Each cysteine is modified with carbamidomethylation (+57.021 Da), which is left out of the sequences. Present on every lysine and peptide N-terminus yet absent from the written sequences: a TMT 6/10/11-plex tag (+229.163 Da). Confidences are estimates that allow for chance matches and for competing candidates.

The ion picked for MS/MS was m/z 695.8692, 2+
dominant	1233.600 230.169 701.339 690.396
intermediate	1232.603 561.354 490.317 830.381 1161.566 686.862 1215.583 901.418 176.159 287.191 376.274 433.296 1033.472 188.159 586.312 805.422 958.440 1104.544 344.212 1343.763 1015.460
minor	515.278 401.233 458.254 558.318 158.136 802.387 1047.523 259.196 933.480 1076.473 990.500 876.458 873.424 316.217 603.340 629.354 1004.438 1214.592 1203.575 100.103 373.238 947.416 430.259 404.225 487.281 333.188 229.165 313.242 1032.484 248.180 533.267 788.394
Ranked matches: {"GGGGGADEAGGK": "99%"}
Elemental formula: C51[13C]8H97N15[15N]2O21; Theoretical neutral mass: 1389.7254 Da; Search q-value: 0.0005; Protein's organism: Nematostella vectensis; Measured neutral mass: 1389.724 Da
Identified fragments: y1+ +K (376.27); y2+ +G (433.30); y3+ +G (490.32); y4+ +A (561.35); y5+ +E (690.40); y6+ +D (805.42); y7+ +A (876.46); y8+ +G (933.48); y9+ +G (990.50); y10+ +G (1047.52); y11+ +G (1104.54); b1+ +G (287.19); b2+ +G (344.21); b3+ +G (401.23); b4+ +G (458.25); b5+ +G (515.28); b6+ +A (586.31); b7+ +D (701.34); b8+ +E (830.38); b9+ +A (901.42); b10+ +G (958.44); b11+ +G (1015.46); y6-NH3+ (788.39); a1+ (259.20); a2+ (316.22); a3+ (373.24); a4+ (430.26); a5+ (487.28); a6+ (558.32); a8+ (802.39); a9+ (873.42); precursor-H2O++ (686.86); intact tag (230.17)

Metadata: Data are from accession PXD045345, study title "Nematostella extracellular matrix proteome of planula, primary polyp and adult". This one is from Nematostella vectensis. Conditions of this sample: material: decellularized mesoglea (extracellular matrix). The protease here was trypsin. For these measurements the instrument was Q Exactive.